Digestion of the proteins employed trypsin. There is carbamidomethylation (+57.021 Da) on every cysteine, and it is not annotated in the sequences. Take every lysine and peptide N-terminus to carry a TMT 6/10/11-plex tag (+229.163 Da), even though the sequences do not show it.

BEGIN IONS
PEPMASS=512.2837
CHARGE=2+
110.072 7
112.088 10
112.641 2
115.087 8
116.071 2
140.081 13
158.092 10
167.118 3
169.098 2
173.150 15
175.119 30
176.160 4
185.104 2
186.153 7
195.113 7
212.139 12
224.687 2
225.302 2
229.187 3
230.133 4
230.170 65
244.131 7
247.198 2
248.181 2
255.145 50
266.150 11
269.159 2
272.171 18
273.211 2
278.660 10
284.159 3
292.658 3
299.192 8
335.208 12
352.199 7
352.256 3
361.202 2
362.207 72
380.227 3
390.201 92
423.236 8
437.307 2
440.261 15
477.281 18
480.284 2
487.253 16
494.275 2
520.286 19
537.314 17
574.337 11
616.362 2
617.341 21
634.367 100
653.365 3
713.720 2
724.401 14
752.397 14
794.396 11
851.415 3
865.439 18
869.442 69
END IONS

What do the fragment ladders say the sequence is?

Charge 2+ and m/z 512.2837 put the neutral mass of the precursor at 1022.553 Da.

y ladder, starting at 19.018 for water plus a proton, read from the C-terminus:
y1 175.119: +156.101 = R
y2 272.171: +97.052 = P
y4 440.261: +168.090 = a mass that would fit A + P
y5 537.314: +97.053 = P
y6 634.367: +97.053 = P
Mass difference, last y ion to MH+: 389.19 = C(+57.02) with the terminal +229.16

Here is the b series, read from the N-terminus and starting from a proton (1.007):
b1 390.201: +389.194 = C(+57.02) with the terminal +229.16
b2 487.253: +97.052 = P
b? 752.397: +265.144 = residues not identified by this step
What remains between the final b ion and the whole peptide (MH+, less water)? 253.15 = a mass that would fit P + R

That gives CPP[168.090 Da]PR; these steps do not settle the rest.

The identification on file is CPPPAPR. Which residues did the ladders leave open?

PA accounts for the 168.090 gap (calc. 168.090).
Peptide mass: 1022.553 Da (calculated).

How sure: 0.95
Peak assignments:
ion	m/z
y1	175.12
y2	272.17
y4	440.26
y5	537.31
y5^2	269.16
y6	634.37
b1	390.20
b2	487.25
b5	752.40
y1-NH3	158.09
y2-NH3	255.15
y4-NH3	423.24
y5-NH3	520.29
y6-NH3	617.34
a1	362.21
a5	724.40
internal PP-CO	167.12
internal PA	169.10
internal PP	195.11
internal PPA	266.15
R-NH3 immonium	112.09
whole tag	230.17